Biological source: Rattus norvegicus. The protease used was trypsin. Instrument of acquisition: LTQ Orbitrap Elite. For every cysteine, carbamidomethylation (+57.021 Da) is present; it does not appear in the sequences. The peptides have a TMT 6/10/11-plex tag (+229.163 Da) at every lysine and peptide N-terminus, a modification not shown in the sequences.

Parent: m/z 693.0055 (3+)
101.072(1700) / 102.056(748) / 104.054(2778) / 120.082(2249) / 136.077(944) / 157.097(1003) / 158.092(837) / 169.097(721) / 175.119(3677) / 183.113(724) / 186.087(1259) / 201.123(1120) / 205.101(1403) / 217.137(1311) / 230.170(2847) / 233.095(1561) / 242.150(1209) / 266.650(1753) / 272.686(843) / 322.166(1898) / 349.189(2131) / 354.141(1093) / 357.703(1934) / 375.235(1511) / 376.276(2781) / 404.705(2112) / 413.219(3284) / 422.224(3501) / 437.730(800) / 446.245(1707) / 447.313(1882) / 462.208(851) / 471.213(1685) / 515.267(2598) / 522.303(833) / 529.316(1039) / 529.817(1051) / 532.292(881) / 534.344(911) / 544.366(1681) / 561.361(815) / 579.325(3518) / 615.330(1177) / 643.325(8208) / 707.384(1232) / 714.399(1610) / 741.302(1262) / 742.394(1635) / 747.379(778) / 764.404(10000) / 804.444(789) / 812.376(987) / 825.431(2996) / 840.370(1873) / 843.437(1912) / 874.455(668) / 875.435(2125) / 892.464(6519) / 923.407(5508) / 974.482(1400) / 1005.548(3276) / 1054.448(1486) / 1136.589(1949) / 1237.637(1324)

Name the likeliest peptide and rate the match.
SES(+79.97)QVTMLQGQGFSLR
ID confidence: confident, 98%

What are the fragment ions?
y7: 764.404
b4-H3PO4: 643.325
y8: 892.464
b6-H2O: 923.407
y1: 175.119
y5: 579.325
y9: 1005.548
intact tag: 230.170
imm. M: 104.054
b3-H3PO4: 515.267
imm. F: 120.082
y8-NH3: 875.435
y10: 1136.589
b6-H3PO4: 843.437
b5: 840.370
b2: 446.245
imm. Q: 101.072
b5-H3PO4: 742.394
internal-TM: 233.095
y3: 375.235
b7-H2O: 1054.448
internal-TM-CO: 205.101
b7-H3PO4: 974.482
y11: 1237.637
b4: 741.302
internal-QG: 186.087
y6: 707.384
internal-LQ: 242.150
internal-VT: 201.123
a5: 812.376
y1-NH3: 158.092
y4: 522.303
y8-H2O^2+: 437.730
y7-NH3: 747.379
imm. E: 102.056
internal-VT-H2O: 183.113
y8-H2O: 874.455